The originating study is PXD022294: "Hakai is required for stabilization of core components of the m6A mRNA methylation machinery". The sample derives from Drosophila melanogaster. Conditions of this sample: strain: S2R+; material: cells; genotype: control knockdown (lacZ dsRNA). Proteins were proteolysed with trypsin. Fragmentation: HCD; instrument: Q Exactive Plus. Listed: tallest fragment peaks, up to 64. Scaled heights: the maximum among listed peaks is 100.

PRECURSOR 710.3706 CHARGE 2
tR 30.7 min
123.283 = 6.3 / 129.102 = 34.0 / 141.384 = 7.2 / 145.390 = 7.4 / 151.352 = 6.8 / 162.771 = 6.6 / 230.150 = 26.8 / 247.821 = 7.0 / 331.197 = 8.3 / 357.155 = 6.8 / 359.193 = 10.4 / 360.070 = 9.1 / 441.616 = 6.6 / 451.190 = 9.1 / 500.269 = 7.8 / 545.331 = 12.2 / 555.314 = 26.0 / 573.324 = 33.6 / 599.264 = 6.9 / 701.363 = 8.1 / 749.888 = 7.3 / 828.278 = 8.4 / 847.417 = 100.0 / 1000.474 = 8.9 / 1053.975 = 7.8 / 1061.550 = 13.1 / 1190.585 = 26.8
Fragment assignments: y1-H2O = 129.10, b2 = 230.15, y3 = 331.20, b3 = 359.19, a5 = 545.33, b5-H2O = 555.31, b5 = 573.32, precursor-H2O++ = 701.36, y9 = 847.42, y11 = 1061.55, y12 = 1190.59
Likeliest peptide: TKETIPASSSSPSK (confidence 0.90)
Elemental formula: C59H102N16O24; Monoisotopic mass: 1418.7253 Da; Mass error: +1.0 ppm; Share of listed intensity explained: 71%; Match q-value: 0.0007; From protein: Phosphatidylserine synthase (Pss, Q9VPD3); Residues: 473-486; Neutral mass: 1418.727 Da; Order not shown by the fragments: T1-K2, T4-I5, P6-S11, P12-K14